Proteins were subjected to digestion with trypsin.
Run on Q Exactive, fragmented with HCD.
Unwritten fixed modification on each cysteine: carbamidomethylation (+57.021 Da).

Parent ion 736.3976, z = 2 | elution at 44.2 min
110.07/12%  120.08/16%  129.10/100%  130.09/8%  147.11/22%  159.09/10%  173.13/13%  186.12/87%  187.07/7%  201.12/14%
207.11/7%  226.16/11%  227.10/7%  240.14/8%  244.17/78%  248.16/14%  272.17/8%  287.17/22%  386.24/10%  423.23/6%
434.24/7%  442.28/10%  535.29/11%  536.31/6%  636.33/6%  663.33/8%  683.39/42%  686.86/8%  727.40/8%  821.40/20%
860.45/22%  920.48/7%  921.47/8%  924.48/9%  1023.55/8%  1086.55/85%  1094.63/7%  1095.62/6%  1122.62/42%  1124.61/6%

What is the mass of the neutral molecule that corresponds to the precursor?
Multiplying (m/z − 1.00728) by 2 gives a neutral mass of 1470.781 Da.

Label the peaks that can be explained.
147.11 y1, 248.16 y2, 434.24 y3, 535.29 y4, 860.45 y7, 1086.55 y9, 636.33 y11++, 686.86 y12++, 201.12 b2, 386.24 b4, 129.10 y1-H2O, 130.09 y1-NH3, 240.14 b3-H2O, 821.40 b8-NH3, 920.48 b9-NH3, 173.13 a2, 287.17 TGK internal, 159.09 imm(W)

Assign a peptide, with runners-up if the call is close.
VTGKPEPEVTWTK
ID confidence: 99%

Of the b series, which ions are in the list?
b2 and b4.

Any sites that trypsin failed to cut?
No missed cleavages.